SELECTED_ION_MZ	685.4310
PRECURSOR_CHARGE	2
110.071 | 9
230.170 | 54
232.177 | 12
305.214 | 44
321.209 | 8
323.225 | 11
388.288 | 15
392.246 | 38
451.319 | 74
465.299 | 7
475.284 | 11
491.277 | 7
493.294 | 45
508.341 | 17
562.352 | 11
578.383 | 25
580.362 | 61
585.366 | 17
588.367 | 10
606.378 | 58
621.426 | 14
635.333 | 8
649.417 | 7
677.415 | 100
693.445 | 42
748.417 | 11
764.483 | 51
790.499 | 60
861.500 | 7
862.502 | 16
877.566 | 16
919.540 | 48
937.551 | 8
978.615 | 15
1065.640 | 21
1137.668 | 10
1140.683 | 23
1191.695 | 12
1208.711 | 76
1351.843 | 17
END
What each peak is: 451.319: y1 +K(+304.21); 580.362: y2 +E; 693.445: y3 +I; 764.483: y4 +A; 877.566: y5 +I; 978.615: y6 +T; 392.246: b1 +(+304.21)-S; 493.294: b2 +T; 606.378: b3 +I; 677.415: b4 +A; 790.499: b5 +I; 919.540: b6 +E; 562.352: y2-H2O; 475.284: b2-H2O; 588.367: b3-H2O; 465.299: a2; 578.383: a3; 649.417: a4; 305.214: tag ion
Peptide matches:
#1 (+304.21)-STIAIEK(+304.21) (confidence 0.99)
Monoisotopic mass: 1368.8474 Da
Precursor mass error: +0.1 ppm
Intensity explained: 66%
Observed mass: 1368.847 Da
Residues whose order the peaks leave open: none

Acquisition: Sample origin: Mus musculus. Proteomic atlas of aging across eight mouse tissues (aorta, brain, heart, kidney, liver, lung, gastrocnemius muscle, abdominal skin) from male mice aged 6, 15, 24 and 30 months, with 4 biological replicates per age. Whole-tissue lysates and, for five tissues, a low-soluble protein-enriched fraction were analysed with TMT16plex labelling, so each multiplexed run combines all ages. Sample conditions: strain: C57BL/6J; genotype: wild type; mixed in run: ages 6, 15, 24 and 30 months. Protein cleavage by trypsin. Instrument | Orbitrap Fusion Lumos.